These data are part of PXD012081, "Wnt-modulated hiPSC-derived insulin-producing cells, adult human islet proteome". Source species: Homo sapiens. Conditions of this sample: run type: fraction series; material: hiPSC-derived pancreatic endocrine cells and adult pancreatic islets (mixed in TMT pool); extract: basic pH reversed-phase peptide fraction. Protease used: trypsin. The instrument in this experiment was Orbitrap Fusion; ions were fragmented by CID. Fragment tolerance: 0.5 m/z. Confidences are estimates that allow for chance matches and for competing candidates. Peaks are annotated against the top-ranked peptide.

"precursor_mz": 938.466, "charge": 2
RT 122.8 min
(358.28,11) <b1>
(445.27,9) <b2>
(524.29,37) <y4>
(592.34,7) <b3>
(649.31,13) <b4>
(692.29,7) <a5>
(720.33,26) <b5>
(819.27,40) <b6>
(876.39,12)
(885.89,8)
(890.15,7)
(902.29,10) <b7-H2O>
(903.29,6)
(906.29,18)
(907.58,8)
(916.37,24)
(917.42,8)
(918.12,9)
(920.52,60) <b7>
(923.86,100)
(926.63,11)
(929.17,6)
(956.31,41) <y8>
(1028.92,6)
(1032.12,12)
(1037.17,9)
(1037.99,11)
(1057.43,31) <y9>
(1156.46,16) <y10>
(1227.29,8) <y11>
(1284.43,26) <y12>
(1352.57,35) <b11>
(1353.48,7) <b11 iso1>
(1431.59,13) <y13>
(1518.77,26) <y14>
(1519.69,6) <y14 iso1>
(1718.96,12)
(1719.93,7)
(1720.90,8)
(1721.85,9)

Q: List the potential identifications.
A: [+229.1629]-QSFGAVTPGYDFMAR
ID confidence: confident, 99%

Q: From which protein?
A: Patatin-like phospholipase domain-containing protein 4 (PNPLA4, P41247), residues 76 to 90.

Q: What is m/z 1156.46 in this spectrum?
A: You are looking at y10 at m/z 1156.46, which corresponds to the last 10 residues (VTPGYDFMAR), charge 1+.